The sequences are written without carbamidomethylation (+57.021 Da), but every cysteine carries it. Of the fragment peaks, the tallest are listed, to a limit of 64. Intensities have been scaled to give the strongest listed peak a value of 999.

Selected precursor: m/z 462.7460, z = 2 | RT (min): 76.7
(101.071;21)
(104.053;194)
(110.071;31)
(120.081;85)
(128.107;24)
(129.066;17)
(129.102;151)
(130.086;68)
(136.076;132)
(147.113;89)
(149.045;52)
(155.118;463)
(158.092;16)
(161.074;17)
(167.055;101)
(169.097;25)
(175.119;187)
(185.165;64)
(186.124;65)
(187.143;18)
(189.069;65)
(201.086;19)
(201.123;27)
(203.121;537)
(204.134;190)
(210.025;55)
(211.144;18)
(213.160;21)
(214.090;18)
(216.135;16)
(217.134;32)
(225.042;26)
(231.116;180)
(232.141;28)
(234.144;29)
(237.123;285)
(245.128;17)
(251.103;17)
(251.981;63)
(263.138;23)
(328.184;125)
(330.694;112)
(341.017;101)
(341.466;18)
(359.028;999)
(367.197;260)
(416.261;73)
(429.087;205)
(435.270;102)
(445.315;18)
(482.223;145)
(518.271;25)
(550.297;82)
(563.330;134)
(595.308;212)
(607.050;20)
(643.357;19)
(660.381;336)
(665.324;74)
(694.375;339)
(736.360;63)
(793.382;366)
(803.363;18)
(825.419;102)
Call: VMVLDYGK
Conf.: 0.99
Theoretical neutral mass: 923.4786 Da | Precursor mass error: -1.3 ppm | Order not fixed by the main ion series: none
Ions assigned:
(101.071;21) (?)
(104.053;194) (imm(M))
(110.071;31) (?)
(120.081;85) (?)
(128.107;24) (?)
(129.066;17) (?)
(129.102;151) (y1-H2O)
(130.086;68) (y1-NH3)
(136.076;132) (imm(Y))
(147.113;89) (y1)
(149.045;52) (?)
(155.118;463) (?)
(158.092;16) (?)
(161.074;17) (?)
(167.055;101) (?)
(169.097;25) (?)
(175.119;187) (?)
(185.165;64) (?)
(186.124;65) (y2-H2O)
(187.143;18) (?)
(189.069;65) (?)
(201.086;19) (?)
(201.123;27) (?)
(203.121;537) (a2)
(204.134;190) (y2)
(210.025;55) (?)
(211.144;18) (?)
(213.160;21) (?)
(214.090;18) (?)
(216.135;16) (?)
(217.134;32) (?)
(225.042;26) (?)
(231.116;180) (b2)
(232.141;28) (?)
(234.144;29) (?)
(237.123;285) (?)
(245.128;17) (?)
(251.103;17) (?)
(251.981;63) (?)
(263.138;23) (?)
(328.184;125) (int. VLD)
(330.694;112) (?)
(341.017;101) (?)
(341.466;18) (?)
(359.028;999) (?)
(367.197;260) (y3)
(416.261;73) (?)
(429.087;205) (?)
(435.270;102) (?)
(445.315;18) (?)
(482.223;145) (y4)
(518.271;25) (?)
(550.297;82) (?)
(563.330;134) (?)
(595.308;212) (y5)
(607.050;20) (?)
(643.357;19) (?)
(660.381;336) (?)
(665.324;74) (?)
(694.375;339) (y6)
(736.360;63) (?)
(793.382;366) (?)
(803.363;18) (?)
(825.419;102) (y7)

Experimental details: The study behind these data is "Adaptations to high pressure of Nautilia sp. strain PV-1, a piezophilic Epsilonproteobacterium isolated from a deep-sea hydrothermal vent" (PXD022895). The sample comes from Nautilia sp. PV-1. Sample details: strain: PV-1; material: cells; genome: NZ_CP026530. Enzyme used for proteolysis: trypsin. Analysis was carried out on Q Exactive HF.